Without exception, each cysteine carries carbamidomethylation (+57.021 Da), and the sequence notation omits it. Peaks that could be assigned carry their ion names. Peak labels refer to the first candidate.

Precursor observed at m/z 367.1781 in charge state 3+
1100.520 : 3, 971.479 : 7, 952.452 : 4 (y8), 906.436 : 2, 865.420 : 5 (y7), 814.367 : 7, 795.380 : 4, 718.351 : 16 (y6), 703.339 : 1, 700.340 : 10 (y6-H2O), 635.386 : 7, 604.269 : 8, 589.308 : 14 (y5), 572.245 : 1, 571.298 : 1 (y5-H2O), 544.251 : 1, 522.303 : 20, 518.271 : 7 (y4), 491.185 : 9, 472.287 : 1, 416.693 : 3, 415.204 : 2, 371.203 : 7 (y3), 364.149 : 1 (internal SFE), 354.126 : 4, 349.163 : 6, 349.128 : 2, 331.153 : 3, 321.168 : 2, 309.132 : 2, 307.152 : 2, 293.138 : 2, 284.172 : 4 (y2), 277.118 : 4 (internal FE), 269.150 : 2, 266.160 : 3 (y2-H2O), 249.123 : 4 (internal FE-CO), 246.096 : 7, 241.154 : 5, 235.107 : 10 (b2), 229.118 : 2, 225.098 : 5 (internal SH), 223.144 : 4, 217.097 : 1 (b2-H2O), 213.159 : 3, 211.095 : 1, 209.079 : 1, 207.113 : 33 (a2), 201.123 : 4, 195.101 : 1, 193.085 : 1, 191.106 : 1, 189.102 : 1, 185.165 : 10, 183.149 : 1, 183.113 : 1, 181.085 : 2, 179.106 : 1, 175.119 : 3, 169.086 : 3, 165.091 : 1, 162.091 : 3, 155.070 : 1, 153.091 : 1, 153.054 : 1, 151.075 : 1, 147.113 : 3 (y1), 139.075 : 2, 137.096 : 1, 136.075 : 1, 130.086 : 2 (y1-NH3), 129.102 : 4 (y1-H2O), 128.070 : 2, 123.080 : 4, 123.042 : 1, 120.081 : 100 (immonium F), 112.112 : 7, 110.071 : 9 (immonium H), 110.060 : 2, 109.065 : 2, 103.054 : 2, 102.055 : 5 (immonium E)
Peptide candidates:
1. FSFEAFSHK (0.99)
Modified residues: none
Bonds covered: 8 of 8
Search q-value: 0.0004
Order not fixed by the main ion series: none

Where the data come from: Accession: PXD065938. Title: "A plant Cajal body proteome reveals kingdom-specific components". Sampled organism(s): Nicotiana benthamiana. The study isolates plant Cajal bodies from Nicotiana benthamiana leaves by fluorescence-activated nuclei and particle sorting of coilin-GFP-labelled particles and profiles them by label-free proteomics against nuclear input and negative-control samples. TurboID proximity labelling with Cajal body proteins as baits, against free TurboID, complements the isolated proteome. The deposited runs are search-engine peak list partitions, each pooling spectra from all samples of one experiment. Formaldehyde-fixed leaves; FANS then FAPS of CoilinA-GFP particles, ultracentrifugation; or TurboID biotin labelling with streptavidin enrichment. SDS-PAGE in-gel digestion, C18 StageTips; nanoLC-MS/MS on Exploris 480 (top20 HCD) or Q Exactive HF (top7). Recorded for this sample: material: leaf nuclear fractions and isolated Cajal bodies; extract: fluorescence-activated sorted nuclei and particles, crosslink reversed; method: label-free, Orbitrap Exploris 480, top20 HCD; pooled peak list. Peptides were generated by digestion with trypsin. Fragments with a clear isotope pattern were recalculated as singly charged ions.